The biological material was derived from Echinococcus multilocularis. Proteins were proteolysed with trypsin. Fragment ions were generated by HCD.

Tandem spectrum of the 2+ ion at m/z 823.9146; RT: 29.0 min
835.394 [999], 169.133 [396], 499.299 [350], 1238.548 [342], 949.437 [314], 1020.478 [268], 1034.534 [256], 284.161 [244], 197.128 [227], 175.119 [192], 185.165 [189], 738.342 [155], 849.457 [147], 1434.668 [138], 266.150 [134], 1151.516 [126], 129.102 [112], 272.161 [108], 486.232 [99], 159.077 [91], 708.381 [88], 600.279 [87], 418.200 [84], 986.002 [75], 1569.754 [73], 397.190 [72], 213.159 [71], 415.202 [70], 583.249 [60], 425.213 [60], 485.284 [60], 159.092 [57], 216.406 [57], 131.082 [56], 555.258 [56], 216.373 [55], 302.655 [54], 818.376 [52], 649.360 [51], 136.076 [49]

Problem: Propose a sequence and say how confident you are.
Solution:
* VIPVSMANPPSEYSR, high, 99%

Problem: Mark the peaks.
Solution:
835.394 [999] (y7), 169.133 [396] (internal PV-CO), 499.299 [350] (?), 1238.548 [342] (y11), 949.437 [314] (y8), 1020.478 [268] (y9), 1034.534 [256] (?), 284.161 [244] (internal PVS), 197.128 [227] (internal PV), 175.119 [192] (y1), 185.165 [189] (a2), 738.342 [155] (y6), 849.457 [147] (?), 1434.668 [138] (y13), 266.150 [134] (internal PVS-H2O), 1151.516 [126] (y10), 129.102 [112] (?), 272.161 [108] (?), 486.232 [99] (?), 159.077 [91] (?), 708.381 [88] (?), 600.279 [87] (internal PVSMAN), 418.200 [84] (y7++), 986.002 [75] (?), 1569.754 [73] (?), 397.190 [72] (?), 213.159 [71] (b2), 415.202 [70] (internal PVSM), 583.249 [60] (?), 425.213 [60] (y3), 485.284 [60] (?), 159.092 [57] (?), 216.406 [57] (?), 131.082 [56] (?), 555.258 [56] (?), 216.373 [55] (?), 302.655 [54] (?), 818.376 [52] (y7-NH3), 649.360 [51] (?), 136.076 [49] (imm. Y)